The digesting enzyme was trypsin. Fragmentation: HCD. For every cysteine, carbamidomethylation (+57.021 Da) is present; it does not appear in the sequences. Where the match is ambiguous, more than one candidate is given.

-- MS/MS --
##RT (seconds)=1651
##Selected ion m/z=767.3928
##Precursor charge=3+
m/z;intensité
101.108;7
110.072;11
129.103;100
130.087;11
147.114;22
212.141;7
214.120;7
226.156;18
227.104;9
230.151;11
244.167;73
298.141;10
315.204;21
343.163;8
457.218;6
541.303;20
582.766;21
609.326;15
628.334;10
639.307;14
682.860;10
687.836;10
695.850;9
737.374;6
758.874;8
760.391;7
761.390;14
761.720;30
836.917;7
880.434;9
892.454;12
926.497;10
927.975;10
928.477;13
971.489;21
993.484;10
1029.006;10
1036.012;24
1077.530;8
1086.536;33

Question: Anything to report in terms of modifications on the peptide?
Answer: No reportable modification.

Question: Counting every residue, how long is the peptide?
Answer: The peptide is 22 residues long.

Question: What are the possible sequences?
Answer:
- KTESASVQGRNTDVAQSPEAPK (high, 99%)

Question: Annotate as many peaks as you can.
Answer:
y1: 147.114
y2: 244.167
y3: 315.204
y5: 541.303
y6: 628.334
y9: 926.497
y17++: 892.454
y18++: 927.975
y19++: 971.489
y20++: 1036.012
y21++: 1086.536
b2: 230.151
b13++: 687.836
b14++: 737.374
b16++: 836.917
b17++: 880.434
b19++: 993.484
b20++: 1029.006
b21++: 1077.530
y1-H2O: 129.103
y1-NH3: 130.087
y2-H2O: 226.156
b2-H2O: 212.141
a1: 101.108
precursor-H2O+++: 761.390
precursor-NH3+++: 761.720
int. PE: 227.104
int. PEA: 298.141
y18++ isotope: 928.477